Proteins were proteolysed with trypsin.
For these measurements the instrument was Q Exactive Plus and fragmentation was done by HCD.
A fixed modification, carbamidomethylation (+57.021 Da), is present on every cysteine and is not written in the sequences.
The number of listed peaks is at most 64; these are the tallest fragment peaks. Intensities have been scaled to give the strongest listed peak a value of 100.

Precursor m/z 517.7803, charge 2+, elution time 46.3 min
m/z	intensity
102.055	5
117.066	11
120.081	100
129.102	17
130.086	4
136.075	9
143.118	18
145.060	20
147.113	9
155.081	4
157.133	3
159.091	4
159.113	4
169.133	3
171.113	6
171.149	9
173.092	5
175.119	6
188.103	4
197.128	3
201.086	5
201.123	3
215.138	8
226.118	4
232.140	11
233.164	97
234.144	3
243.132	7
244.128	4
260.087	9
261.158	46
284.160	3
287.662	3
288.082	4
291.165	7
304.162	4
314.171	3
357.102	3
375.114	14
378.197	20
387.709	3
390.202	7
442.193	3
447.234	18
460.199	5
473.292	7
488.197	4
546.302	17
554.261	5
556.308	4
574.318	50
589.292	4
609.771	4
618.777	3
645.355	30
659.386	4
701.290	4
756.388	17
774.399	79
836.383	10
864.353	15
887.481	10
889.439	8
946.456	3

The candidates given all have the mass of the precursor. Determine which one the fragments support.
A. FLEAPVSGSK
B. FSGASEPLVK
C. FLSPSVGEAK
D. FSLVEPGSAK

Answer: A
For the b and y ions, the match counts are 11 for A, 2 for B, 5 for C and 2 for D.

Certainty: 99%
Labelled peaks: 102.055 imm E | 120.081 imm F | 129.102 y1-H2O | 130.086 y1-NH3 | 147.113 y1 | 169.133 internal PV-CO | 173.092 internal EA-CO | 197.128 internal PV | 201.086 internal EA | 215.138 internal LE-CO | 226.118 internal VSG-H2O | 233.164 a2 | 234.144 y2 | 243.132 internal LE | 244.128 internal VSG | 261.158 b2 | 284.160 internal PVS | 287.662 y6 2+ | 291.165 y3 | 314.171 internal LEA | 378.197 y4 | 390.202 b3 | 556.308 y6-H2O | 574.318 y6 | 645.355 y7 | 756.388 y8-H2O | 774.399 y8 | 887.481 y9
Probably mixed in: SGDDIVWNK (2+, m/z 517.25): 145.060 b2 | 260.087 b3 | 375.114 b4 | 447.234 y3 | 488.197 b5 | 546.302 y4 | 659.386 y5 | 889.439 y7 | 946.456 y8